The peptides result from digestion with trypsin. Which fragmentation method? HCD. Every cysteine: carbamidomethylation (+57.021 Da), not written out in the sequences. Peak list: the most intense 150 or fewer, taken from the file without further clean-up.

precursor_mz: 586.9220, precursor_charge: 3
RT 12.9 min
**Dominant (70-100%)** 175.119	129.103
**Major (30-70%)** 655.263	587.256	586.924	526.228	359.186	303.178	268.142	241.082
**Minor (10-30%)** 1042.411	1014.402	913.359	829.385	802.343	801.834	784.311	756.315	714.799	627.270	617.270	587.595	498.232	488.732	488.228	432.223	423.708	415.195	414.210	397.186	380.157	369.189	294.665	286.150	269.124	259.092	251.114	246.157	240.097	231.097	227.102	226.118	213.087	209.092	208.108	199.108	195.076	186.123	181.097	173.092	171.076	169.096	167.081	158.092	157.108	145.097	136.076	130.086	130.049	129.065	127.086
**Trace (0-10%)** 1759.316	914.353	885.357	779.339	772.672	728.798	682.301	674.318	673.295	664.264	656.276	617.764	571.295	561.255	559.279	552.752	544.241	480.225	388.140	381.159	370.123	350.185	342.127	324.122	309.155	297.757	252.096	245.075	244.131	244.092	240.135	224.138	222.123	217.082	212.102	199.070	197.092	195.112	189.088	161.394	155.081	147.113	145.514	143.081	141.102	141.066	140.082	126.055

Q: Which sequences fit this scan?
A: {"[Gln->pyro-Glu]-QREEEEEEEREQR": 0.99}

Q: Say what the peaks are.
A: 157.108 (y1-H2O+), 158.092 (y1-NH3+), 175.119 (y1+), 231.097 (EE-CO internal), 241.082 (EE-H2O internal), 251.114 (b2-NH3+), 259.092 (EE internal), 268.142 (b2+), 286.150 (y2-NH3+), 294.665 (y4++), 303.178 (y2+), 350.185 (y5-H2O++), 359.186 (y5++), 369.189 (a3+), 380.157 (b3-NH3+), 397.186 (b3+), 414.210 (y3-H2O+), 415.195 (y3-NH3+), 423.708 (y6++), 432.223 (y3+), 488.228 (y7++), 488.732 (y7++ 13C), 498.232 (a4+), 526.228 (b4+), 544.241 (y8-NH3++), 552.752 (y8++), 571.295 (y4-NH3+), 586.924 (prec+++), 587.256 (prec+++ 13C), 587.595 (prec+++ 13C2), 617.270 (y9++), 655.263 (b5+), 728.798 (b11++), 756.315 (a6+), 784.311 (b6+), 829.385 (y6-NH3+), 885.357 (a7+), 913.359 (b7+), 1014.402 (a8+), 1042.411 (b8+)

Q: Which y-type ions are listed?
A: y1, y2, y3, y4, y5, y6, y7, y8 and y9.